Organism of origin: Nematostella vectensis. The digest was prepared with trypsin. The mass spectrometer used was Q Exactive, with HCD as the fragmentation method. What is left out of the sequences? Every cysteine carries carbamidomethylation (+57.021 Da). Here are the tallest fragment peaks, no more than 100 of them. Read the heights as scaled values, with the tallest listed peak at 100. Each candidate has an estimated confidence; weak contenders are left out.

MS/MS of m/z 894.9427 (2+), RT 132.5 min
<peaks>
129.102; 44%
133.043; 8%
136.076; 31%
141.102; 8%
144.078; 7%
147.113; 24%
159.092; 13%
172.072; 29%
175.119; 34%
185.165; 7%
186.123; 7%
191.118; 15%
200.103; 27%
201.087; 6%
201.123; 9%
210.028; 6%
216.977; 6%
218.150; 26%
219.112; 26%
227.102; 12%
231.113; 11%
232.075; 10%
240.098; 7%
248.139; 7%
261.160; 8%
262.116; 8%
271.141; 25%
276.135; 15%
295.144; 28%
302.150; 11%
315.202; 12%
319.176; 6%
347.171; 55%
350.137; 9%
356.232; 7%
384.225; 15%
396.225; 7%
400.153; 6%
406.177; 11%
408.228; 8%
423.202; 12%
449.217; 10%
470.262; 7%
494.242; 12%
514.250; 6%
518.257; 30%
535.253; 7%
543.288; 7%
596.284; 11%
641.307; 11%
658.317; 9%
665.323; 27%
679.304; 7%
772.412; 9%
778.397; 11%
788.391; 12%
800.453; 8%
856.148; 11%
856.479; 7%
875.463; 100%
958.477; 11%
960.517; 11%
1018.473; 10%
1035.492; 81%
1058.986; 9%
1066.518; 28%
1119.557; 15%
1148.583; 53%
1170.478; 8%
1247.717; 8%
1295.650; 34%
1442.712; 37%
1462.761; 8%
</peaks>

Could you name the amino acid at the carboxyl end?
Residue: lysine (K).

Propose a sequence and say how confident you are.
FAQFFLCPLFNADAK - 0.99

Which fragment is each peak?
- 129.102: y1-H2O
- 133.043: immonium C(cam)
- 147.113: y1
- 191.118: a2
- 200.103: int AQ
- 201.123: y2-NH3
- 218.150: y2
- 219.112: b2
- 248.139: int QF-CO
- 261.160: int FL
- 262.116: int FN
- 276.135: int QF
- 295.144: int FF
- 319.176: a3
- 347.171: b3
- 408.228: int FFL
- 423.202: int QFF
- 494.242: b4
- 518.257: y5
- 641.307: b5
- 658.317: int PLFNAD
- 665.323: y6
- 875.463: y8
- 1018.473: y9-NH3
- 1035.492: y9
- 1148.583: y10
- 1295.650: y11
- 1442.712: y12

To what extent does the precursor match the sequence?
Theory gives m/z 894.9425; the error is then +0.2 ppm.

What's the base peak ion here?
The peak at m/z 875.463 is assigned to y8, which represents the last 8 residues (PLFNADAK), charge 1+.

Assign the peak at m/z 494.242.
The m/z 494.242 peak is b4, meaning the first 4 residues (FAQF), charge 1+.